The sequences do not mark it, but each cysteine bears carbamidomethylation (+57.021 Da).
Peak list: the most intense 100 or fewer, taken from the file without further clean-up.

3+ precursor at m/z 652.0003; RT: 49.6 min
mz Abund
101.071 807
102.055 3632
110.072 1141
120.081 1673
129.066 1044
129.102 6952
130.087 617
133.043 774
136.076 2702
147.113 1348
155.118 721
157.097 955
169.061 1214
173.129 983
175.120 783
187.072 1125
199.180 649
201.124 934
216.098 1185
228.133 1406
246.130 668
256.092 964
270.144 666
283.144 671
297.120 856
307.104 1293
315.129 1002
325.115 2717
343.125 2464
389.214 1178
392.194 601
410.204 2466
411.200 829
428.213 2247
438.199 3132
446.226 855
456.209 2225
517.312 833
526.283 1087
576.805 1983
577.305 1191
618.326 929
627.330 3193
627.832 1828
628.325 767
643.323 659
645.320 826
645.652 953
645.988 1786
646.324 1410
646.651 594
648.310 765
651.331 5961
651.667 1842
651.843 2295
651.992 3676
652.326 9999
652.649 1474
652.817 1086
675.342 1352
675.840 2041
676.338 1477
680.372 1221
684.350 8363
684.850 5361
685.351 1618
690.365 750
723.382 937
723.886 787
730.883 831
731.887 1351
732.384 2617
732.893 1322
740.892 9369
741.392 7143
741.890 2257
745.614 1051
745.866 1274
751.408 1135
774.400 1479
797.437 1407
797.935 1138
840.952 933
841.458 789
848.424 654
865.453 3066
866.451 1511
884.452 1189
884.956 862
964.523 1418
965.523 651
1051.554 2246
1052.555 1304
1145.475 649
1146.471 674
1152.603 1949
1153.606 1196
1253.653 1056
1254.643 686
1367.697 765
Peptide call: EGSSIINTTSVNAYKGNAK [0.99]
Modifications: none; Bond coverage: 15 of 18; Measured neutral mass: 1952.979 Da; Order not fixed by the main ion series: E1-G2, G16-A18
Peak identities:
- a1, 102.055
- y1-18, 129.102
- y1-17, 130.087
- imm(Y), 136.076
- y1, 147.113
- b2-18, 169.061
- b2, 187.072
- y2-17, 201.124
- internal NT, 216.098
- internal IN, 228.133
- b3-18, 256.092
- b4-18, 343.125
- y4, 389.214
- b5-18, 456.209
- y5, 517.312
- y10^2, 526.283
- y11^2, 576.805
- y11^2 13C, 577.305
- y12-18^2, 618.326
- y12^2, 627.330
- y12^2 13C, 627.832
- y13-18^2, 675.342
- y13-17^2, 675.840
- y13-17^2 13C, 676.338
- y6, 680.372
- y13^2, 684.350
- y13^2 13C, 684.850
- y13^2 13C2, 685.351
- y14-18^2, 731.887
- y14-17^2, 732.384
- y14^2, 740.892
- y14^2 13C, 741.392
- y14^2 13C2, 741.890
- y7, 751.408
- b15-18^2, 774.400
- y15^2, 797.437
- y15^2 13C, 797.935
- y16^2, 840.952
- y16^2 13C, 841.458
- y8-17, 848.424
- y8, 865.453
- y8 13C, 866.451
- y9, 964.523
- y9 13C, 965.523
- y10, 1051.554
- y10 13C, 1052.555
- y11, 1152.603
- y11 13C, 1153.606
- y12, 1253.653
- y13, 1367.697

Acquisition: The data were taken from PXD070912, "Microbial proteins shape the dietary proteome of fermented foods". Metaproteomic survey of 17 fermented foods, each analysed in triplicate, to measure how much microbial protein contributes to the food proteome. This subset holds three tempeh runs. Sample details: material: tempeh; extract: SDS lysate, S-Trap tryptic peptides. The digesting enzyme was trypsin. Fragment spectra were generated by HCD and measured on Orbitrap Exploris 480.